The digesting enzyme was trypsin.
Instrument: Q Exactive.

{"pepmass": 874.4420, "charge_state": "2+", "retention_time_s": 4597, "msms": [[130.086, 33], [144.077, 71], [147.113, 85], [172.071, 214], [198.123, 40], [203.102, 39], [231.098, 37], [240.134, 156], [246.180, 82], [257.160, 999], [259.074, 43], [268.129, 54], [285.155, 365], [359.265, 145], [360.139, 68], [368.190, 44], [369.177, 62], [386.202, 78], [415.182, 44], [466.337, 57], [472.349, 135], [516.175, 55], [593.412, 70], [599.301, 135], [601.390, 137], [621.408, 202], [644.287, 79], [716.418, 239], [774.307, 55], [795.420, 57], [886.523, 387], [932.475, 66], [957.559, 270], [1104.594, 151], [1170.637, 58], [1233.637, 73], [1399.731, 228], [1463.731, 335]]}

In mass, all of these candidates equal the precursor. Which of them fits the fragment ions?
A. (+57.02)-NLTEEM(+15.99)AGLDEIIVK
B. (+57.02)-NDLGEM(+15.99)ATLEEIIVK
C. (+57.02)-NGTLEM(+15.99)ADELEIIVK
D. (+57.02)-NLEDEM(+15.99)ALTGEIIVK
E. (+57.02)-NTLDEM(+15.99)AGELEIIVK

A

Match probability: 85%
Peak labels: y(1) = 147.113; y(2) = 246.180; y(3) = 359.265; y(4) = 472.349; y(5) = 601.390; y(6) = 716.418; y(8) = 886.523; y(9) = 957.559; y(10) = 1104.594; y(11) = 1233.637; y(13) = 1463.731; b(1) = 172.071; b(2) = 285.155; b(3) = 386.202; b(5) = 644.287; y(1)-NH3 = 130.086; y(13)-CH4SO = 1399.731; b(2)-NH3 = 268.129; b(3)-H2O = 368.190; b(3)-NH3 = 369.177; a(1) = 144.077; a(2) = 257.160; TE-CO internal = 203.102; TE internal = 231.098; TEE internal = 360.139; GLDE internal = 415.182